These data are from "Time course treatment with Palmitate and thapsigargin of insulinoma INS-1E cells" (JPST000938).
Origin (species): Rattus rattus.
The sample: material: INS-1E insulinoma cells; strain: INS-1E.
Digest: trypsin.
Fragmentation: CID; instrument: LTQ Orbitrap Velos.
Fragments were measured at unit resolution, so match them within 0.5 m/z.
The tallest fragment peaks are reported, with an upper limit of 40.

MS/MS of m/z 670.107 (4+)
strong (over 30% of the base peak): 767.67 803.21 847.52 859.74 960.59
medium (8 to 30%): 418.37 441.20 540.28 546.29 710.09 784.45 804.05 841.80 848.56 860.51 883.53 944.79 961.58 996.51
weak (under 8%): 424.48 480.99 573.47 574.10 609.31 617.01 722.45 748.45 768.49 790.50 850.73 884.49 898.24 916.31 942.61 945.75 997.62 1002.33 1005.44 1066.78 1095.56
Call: [+304.2054]-LQEDGLLADVSHVIVDEVHER
Certainty: 99%
Calculated mass: 2676.4026 Da | Matched intensity: 85% | Bonds covered: 16 of 20 | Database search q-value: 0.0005 | Protein: ATP-dependent RNA helicase DHX29 (Dhx29, D3ZHW0) | Location: 687-707 | Neutral mass: 2676.399 Da
Peak labels: y(3) 441.20 | y(4) 540.28 | y(6) 784.45 | y(7) 883.53 | y(8) 996.51 | y(9) 1095.56 | y(10)(2+) 617.01 | y(12)(2+) 710.09 | y(13)(2+) 767.67 | y(14)(2+) 803.21 | y(15)(2+) 859.74 | y(16)(2+) 916.31 | y(17)(2+) 944.79 | y(18)(2+) 1002.33 | y(19)(2+) 1066.78 | b(1) 418.37 | b(2) 546.29 | b(4) 790.50 | b(5) 847.52 | b(6) 960.59 | b(13)(2+) 841.80 | b(14)(2+) 898.24 | b(6)-H2O 942.61 | b(5) isotope 848.56 | y(7) isotope 884.49 | b(6) isotope 961.58 | y(8) isotope 997.62